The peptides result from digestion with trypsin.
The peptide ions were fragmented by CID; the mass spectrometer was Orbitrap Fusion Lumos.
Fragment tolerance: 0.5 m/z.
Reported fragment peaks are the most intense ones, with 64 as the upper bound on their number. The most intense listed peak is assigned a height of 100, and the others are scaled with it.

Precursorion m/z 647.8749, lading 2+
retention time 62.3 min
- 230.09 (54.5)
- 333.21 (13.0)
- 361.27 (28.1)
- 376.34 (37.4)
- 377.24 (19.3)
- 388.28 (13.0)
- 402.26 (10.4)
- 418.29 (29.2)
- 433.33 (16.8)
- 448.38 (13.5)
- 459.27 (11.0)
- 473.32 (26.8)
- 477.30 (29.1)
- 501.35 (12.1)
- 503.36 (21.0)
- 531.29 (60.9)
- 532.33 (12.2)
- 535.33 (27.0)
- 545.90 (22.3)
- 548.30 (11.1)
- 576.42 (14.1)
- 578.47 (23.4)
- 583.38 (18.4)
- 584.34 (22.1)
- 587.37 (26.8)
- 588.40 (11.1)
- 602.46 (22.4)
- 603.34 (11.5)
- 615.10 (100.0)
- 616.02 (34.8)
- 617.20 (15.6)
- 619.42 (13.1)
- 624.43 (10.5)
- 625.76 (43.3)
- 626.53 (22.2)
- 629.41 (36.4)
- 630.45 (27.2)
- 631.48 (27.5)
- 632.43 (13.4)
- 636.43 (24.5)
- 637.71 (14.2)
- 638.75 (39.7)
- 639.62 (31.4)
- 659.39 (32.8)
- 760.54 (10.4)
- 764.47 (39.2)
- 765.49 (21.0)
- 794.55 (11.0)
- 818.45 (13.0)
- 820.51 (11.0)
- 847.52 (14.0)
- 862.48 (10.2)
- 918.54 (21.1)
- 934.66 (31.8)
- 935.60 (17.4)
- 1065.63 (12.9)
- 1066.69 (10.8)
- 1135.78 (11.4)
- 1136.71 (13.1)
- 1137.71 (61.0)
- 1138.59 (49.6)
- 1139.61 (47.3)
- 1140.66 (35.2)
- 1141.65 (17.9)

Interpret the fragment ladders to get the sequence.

The precursor's neutral mass is 1293.735 Da, given m/z 647.8749 and charge 2+.

From the C-terminus, the y series, with water plus one proton (19.018) as its origin:
y1 376.34: +357.32 = K(+229.16)
y2 477.30: +100.96 = T
y3 578.47: +101.17 = T
y ion 764.47: +186.00 = a mass that would fit W, or A + D, or E + G, or S + V
y ion 934.66: +170.19 = a mass that would fit A + V, or G + L/I
Final y -> MH+: 360.08 = M with the terminal +229.16

Stepping through the b ions from the N-terminus, beginning from a proton (1.007):
b1 361.27: +360.26 = M with the terminal +229.16
b2 418.29: +57.02 = G
b3 531.29: +113.00 = L/I
b ion 818.45: +287.16 = a mass that would fit M + R, or T + W
Going from the last b ion to the whole peptide (MH+ minus water): 458.28 = a mass that would fit K(+229.16) + T

Putting the steps together: (+229.16)-MGL[gap 186.00]TTK(+229.16). This is not a full sequence. Mass does not tell L from I, so L stands for either.

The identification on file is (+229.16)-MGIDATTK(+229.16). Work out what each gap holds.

186.00 Da is DA, whose residues add up to 186.064.
The peptide's calculated mass is 1293.737 Da.

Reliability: 0.99
Ion assignments: 333.21: a1; 361.27: b1; 376.34: y1; 418.29: b2; 477.30: y2; 503.36: a3; 531.29: b3; 532.33: b3+i; 578.47: y3; 631.48: y4-H2O; 638.75: p-H2O²⁺; 764.47: y5; 765.49: y5+i; 818.45: b6; 934.66: y7; 935.60: y7+i